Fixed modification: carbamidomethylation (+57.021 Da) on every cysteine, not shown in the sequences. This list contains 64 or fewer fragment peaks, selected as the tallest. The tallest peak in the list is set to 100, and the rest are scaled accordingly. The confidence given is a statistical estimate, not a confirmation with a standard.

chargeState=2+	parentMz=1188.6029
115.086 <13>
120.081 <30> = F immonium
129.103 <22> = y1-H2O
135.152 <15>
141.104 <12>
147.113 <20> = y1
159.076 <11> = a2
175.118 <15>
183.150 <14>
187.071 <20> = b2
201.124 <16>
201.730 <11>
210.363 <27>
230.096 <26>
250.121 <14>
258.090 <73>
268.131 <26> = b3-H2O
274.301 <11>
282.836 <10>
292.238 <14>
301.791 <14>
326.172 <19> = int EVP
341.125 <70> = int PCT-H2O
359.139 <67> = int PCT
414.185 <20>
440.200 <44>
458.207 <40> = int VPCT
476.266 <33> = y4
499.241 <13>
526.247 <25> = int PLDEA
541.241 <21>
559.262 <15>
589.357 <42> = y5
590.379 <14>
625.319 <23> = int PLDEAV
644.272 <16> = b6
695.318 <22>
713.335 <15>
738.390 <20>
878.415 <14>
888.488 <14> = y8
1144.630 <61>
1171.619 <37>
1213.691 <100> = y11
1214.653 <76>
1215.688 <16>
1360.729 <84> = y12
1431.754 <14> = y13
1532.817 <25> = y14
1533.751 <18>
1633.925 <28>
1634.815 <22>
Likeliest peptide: GEVPCTVTTAFPLDEAVLSELK 90%
Theoretical neutral mass: 2375.1930 Da; Precursor error: -0.7 ppm; Explained intensity: 49%; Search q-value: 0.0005; Residues the ladder does not order: G1-E2, V3-T6, V7-T8, P12-D14, E15-V17, S19-L21

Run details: The sample material stems from Rattus norvegicus. Recorded for this sample: material: primary hippocampal neurons, immunoprecipitate; time: 10 days in vitro. Protease used: trypsin. The peptides were measured on Q Exactive HF-X. Fragments with a clear isotope pattern were recalculated as singly charged ions.